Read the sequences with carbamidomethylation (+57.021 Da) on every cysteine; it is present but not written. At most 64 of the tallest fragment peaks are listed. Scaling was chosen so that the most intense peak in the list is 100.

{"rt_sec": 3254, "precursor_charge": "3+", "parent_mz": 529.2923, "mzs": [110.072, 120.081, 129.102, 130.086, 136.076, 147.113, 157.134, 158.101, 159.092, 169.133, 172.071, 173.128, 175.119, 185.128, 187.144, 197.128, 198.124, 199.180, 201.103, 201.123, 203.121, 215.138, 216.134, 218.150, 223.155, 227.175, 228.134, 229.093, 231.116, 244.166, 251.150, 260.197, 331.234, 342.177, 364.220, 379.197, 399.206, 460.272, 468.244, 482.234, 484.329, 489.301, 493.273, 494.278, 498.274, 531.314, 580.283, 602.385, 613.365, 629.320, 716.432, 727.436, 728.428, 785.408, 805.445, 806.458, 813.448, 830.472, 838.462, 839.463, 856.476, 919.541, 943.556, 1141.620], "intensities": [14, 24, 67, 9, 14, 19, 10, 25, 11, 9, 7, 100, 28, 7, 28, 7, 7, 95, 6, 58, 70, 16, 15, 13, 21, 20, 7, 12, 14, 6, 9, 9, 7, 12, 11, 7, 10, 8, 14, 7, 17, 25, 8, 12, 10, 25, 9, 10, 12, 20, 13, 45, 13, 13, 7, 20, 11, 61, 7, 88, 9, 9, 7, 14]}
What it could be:
  MVTLSSKPEEPLVR, probability 0.90
PTMs: none
Molecular formula: C69H120N18O22S
Calculated monoisotopic mass: 1584.8545 Da
Mass error: +0.3 ppm
Matched intensity: 19%
Bond coverage: 6 of 13
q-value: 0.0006
Source protein: Zinc finger CCCH domain-containing protein 11A (Zc3h11a, Q6NZF1)
Position in protein: 263-276
Protein's organism: Mus musculus
Observed mass: 1584.855 Da
Order not fixed by the main ion series: M1-V2, T3-L4, S5-K7, P8-E9, P11-V13
What each peak is: 175.12: y1 | 203.12: a2 | 231.12: b2 | 484.33: y4 | 613.37: y5 | 839.46: y7 | 1141.62: y10

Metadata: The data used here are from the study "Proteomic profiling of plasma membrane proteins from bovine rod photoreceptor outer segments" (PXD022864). Species in the dataset: Bos taurus and Mus musculus. Experimental condition: material: retina serial section; section number: 6. Enzymatic digestion was performed using trypsin. MS instrument: Q Exactive HF | fragmentation: HCD.